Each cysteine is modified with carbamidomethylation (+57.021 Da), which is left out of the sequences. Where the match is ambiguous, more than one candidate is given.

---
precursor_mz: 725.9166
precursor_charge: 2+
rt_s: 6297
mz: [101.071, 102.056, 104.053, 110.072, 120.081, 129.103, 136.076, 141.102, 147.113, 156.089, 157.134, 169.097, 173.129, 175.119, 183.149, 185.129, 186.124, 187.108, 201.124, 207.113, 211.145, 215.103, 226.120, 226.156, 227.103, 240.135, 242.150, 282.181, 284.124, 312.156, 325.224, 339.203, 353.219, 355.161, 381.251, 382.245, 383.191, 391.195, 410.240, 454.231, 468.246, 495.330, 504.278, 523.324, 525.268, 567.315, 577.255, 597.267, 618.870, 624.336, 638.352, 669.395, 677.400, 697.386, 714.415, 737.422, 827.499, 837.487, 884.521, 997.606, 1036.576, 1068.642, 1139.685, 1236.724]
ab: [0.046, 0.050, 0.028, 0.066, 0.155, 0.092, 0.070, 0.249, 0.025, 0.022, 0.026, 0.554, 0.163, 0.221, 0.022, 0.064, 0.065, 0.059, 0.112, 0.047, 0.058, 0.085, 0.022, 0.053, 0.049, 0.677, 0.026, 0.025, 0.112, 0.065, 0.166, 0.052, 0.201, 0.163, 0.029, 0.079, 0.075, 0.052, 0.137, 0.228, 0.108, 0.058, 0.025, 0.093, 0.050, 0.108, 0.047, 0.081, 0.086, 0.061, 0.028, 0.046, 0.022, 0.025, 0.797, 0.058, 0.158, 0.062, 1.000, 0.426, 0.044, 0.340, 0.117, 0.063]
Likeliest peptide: VDPAALGLPLLSER (near certain)
PTMs: none
Elemental formula: C65H111N17O20
Precursor mass error: -0.3 ppm
Explained intensity: 81%
Backbone bonds with an ion: 10 of 13
Protein match: Ribosomal RNA small subunit methyltransferase H (rsmH, A1AZK1)
Protein positions: 307-320
Taxon: Paracoccus denitrificans
Measured neutral mass: 1449.819 Da
Identified fragments:
E immonium	102.056
internal PA-CO	141.102
internal AL-CO	157.134
internal PA	169.097
internal LS-CO	173.129
y1	175.119
internal LP-CO	183.149
internal AL	185.129
a2	187.108
internal LS	201.124
internal LP	211.145
b2	215.103
internal PAA	240.135
internal ALG	242.150
internal DPA	284.124
b3	312.156
internal PAAL	353.219
internal DPAA	355.161
internal LGLP	381.251
b4	383.191
y3	391.195
internal PAALG	410.240
b5	454.231
y4	504.278
internal PAALGL	523.324
b6	567.315
y12²⁺	618.870
b7	624.336
y6-NH3	697.386
y6	714.415
b8	737.422
y7	827.499
y8	884.521
y9	997.606
y10	1068.642
y11	1139.685
y12	1236.724

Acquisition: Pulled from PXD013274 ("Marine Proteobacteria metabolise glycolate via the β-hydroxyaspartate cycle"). Organism of origin: Paracoccus denitrificans PD1222. Recorded for this sample: strain: PD1222; material: cells; time: mid-exponential phase; extract: SDS lysate, tryptic peptides (SP3). Digest: trypsin. Instrument = Q Exactive.